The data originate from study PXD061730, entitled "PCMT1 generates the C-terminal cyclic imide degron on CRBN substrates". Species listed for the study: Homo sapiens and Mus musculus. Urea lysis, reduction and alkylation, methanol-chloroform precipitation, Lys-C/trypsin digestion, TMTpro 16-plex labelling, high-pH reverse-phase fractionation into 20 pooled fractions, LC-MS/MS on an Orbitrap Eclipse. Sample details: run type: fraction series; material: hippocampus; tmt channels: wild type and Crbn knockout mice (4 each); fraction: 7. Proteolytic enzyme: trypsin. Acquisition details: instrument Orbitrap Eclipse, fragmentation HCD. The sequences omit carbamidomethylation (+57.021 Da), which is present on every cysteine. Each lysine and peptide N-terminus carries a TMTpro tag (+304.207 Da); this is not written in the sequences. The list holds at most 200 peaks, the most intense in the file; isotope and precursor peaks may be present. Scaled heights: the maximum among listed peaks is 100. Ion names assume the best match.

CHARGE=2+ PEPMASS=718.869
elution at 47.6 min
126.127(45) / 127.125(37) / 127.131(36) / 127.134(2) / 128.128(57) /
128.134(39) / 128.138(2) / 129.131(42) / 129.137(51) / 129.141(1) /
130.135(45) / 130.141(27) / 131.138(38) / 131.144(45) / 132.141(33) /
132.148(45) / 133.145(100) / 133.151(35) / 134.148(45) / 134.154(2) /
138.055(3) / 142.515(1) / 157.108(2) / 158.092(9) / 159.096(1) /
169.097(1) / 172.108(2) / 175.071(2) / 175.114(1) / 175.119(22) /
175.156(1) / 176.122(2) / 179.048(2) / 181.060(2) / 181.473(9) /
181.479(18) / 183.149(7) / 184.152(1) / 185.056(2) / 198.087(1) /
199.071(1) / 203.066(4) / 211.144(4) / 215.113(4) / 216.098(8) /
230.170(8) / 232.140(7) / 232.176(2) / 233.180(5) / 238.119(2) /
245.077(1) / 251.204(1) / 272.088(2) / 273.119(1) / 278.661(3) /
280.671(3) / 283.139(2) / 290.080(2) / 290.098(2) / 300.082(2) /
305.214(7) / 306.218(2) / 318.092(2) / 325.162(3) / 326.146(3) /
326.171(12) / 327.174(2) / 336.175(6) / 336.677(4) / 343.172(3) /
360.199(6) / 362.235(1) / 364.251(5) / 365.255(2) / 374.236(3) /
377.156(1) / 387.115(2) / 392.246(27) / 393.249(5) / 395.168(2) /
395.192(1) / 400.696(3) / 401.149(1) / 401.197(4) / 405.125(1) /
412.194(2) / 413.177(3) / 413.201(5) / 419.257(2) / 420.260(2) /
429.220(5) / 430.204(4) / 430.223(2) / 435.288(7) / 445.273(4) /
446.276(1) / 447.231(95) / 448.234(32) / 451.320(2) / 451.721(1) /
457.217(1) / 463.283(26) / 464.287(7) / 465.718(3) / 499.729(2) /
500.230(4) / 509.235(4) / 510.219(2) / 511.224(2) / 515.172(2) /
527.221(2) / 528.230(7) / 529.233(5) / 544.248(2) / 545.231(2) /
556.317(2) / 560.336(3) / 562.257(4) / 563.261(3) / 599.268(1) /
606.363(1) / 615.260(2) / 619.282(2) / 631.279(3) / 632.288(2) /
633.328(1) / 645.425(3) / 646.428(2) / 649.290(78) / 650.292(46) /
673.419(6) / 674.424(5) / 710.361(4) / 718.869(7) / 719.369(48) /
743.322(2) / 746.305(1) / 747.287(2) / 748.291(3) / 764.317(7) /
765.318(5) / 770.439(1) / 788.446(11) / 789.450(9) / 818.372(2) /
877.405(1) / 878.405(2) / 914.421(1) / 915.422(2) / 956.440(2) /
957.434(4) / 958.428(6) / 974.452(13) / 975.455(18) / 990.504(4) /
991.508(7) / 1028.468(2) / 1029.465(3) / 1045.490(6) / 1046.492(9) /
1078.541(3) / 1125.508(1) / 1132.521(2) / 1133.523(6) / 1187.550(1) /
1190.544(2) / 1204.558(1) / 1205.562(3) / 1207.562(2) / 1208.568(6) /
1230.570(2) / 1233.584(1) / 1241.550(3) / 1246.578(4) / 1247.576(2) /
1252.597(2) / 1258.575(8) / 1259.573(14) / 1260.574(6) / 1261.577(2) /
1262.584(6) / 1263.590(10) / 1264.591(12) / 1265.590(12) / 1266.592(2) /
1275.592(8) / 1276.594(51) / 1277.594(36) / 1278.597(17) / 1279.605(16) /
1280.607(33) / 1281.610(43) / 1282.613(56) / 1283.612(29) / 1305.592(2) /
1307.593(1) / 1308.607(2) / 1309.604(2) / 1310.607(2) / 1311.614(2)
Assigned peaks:
175.119,y(1) +R
232.140,y(2) +G
360.199,y(3) +Q
447.231,y(4) +S
562.257,y(5) +D
649.290,y(6) +S
764.317,y(7) +N[+0.9840]
877.405,y(8) +I
974.452,y(9) +P
1045.490,y(10) +A
392.246,b(1) +S
463.283,b(2) +A
560.336,b(3) +P
673.419,b(4) +I
788.446,b(5) +N[+0.9840]
990.504,b(7) +SD
157.108,y(1)-H2O
158.092,y(1)-NH3
215.113,y(2)-NH3
343.172,y(3)-NH3
429.220,y(4)-H2O
430.204,y(4)-NH3
544.248,y(5)-H2O
545.231,y(5)-NH3
273.119,y(5)-NH3 2+
631.279,y(6)-H2O
746.305,y(7)-H2O
747.287,y(7)-NH3
956.440,y(9)-H2O
957.434,y(9)-NH3
1028.468,y(10)-NH3
445.273,b(2)-H2O
770.439,b(5)-H2O
364.251,a(1)
435.288,a(2)
645.425,a(4)
710.361,precursor-NH3 2+
718.869,precursor 2+
169.097,internal-AP
175.071,internal-N[+0.9840]S-CO
183.149,internal-PI-CO
185.056,internal-N[+0.9840]S-H2O
198.087,internal-SQ-H2O
203.066,internal-N[+0.9840]S
211.144,internal-PI
216.098,internal-SQ
272.088,internal-SDS-H2O
290.098,internal-SDS
300.082,internal-N[+0.9840]SD-H2O
318.092,internal-N[+0.9840]SD
326.171,internal-PIN[+0.9840]
405.125,internal-N[+0.9840]SDS
413.201,internal-PIN[+0.9840]S
528.230,internal-PIN[+0.9840]SD
615.260,internal-PIN[+0.9840]SDS
305.214,intact tag
126.127,reporter ion
127.125,reporter ion
127.131,reporter ion
127.134,reporter ion
128.128,reporter ion
128.134,reporter ion
128.138,reporter ion
129.131,reporter ion
129.137,reporter ion
129.141,reporter ion
130.135,reporter ion
130.141,reporter ion
131.138,reporter ion
131.144,reporter ion
132.141,reporter ion
132.148,reporter ion
133.145,reporter ion
133.151,reporter ion
134.148,reporter ion
134.154,reporter ion
159.096,y(1)-NH3 13C
176.122,y(1) 13C
184.152,internal-PI-CO 13C
306.218,intact tag 13C
327.174,internal-PIN[+0.9840] 13C
365.255,a(1) 13C
393.249,b(1) 13C
430.223,y(4)-H2O 13C
446.276,b(2)-H2O 13C
448.234,y(4) 13C
464.287,b(2) 13C
529.233,internal-PIN[+0.9840]SD 13C
563.261,y(5) 13C
632.288,y(6)-H2O 13C
646.428,a(4) 13C
650.292,y(6) 13C
674.424,b(4) 13C
765.318,y(7) 13C
789.450,b(5) 13C
1029.465,y(10)-NH3 13C
Putative peptide: SAPIN[+0.9840]SDSQGR
Conf.: 99%
Not ruled out: none close
Formula: C52[13C]7H98N16[15N]2O23
Calculated mass: 1435.7228 Da
Explained intensity: 67%
Bond coverage: 10 of 10
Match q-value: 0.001
Residues the ladder does not order: none